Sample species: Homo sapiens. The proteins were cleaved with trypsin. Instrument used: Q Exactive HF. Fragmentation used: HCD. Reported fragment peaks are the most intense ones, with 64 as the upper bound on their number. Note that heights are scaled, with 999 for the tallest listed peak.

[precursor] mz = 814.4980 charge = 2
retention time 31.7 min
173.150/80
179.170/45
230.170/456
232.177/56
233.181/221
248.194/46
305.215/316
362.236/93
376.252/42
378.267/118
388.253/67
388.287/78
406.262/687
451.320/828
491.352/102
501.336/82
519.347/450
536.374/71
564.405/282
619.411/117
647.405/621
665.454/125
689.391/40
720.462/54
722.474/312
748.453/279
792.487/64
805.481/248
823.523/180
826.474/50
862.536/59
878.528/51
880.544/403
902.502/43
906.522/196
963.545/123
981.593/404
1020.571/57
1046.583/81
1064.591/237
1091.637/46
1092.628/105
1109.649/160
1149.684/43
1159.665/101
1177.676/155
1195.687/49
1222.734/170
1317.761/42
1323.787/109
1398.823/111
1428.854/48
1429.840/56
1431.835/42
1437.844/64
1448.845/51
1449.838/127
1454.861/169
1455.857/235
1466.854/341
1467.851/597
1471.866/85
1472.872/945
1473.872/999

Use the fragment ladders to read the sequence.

Precursor at m/z 814.4980 and 2+, hence neutral mass 1626.981 Da.

Series: y; read from: C-terminus; start: water plus a proton (19.018):
y1 451.320: +432.302 = K(+304.21)
y2 564.405: +113.085 = L/I
y3 665.454: +101.049 = T
y4 722.474: +57.020 = G
y5 823.523: +101.049 = T
y6 880.544: +57.021 = G
y7 981.593: +101.049 = T
y8 1109.649: +128.056 = Q
y9 1222.734: +113.085 = L/I
Intact peptide (MH+) less the final y ion: 405.25 = T with the terminal +304.21

b ladder from the N-terminus, baseline proton = 1.007:
b1 406.262: +405.255 = T with the terminal +304.21
b2 519.347: +113.085 = L/I
b3 647.405: +128.058 = Q
b4 748.453: +101.048 = T
b5 805.481: +57.028 = G
b6 906.522: +101.041 = T
b7 963.545: +57.023 = G
b8 1064.591: +101.046 = T
b9 1177.676: +113.085 = L/I
What remains between the final b ion and the whole peptide (MH+, less water)? 432.30 = K(+304.21)

Sequence matched: (tmtpro)-TLQTGTGTLK(tmtpro) (theoretical mass 1626.980 Da). These steps cannot tell L from I.

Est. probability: 99%
Annotated peaks:
ion	m/z
y1	451.320
y2	564.405
y3	665.454
y4	722.474
y5	823.523
y6	880.544
y7	981.593
y8	1109.649
y9	1222.734
b1	406.262
b2	519.347
b3	647.405
b4	748.453
b5	805.481
b6	906.522
b7	963.545
b8	1064.591
b9	1177.676
y6-H2O	862.536
y8-H2O	1091.637
y8-NH3	1092.628
b2-H2O	501.336
b8-H2O	1046.583
b9-H2O	1159.665
a1	378.267
a2	491.352
a3	619.411
a4	720.462
a6	878.528
a9	1149.684
whole tag	305.215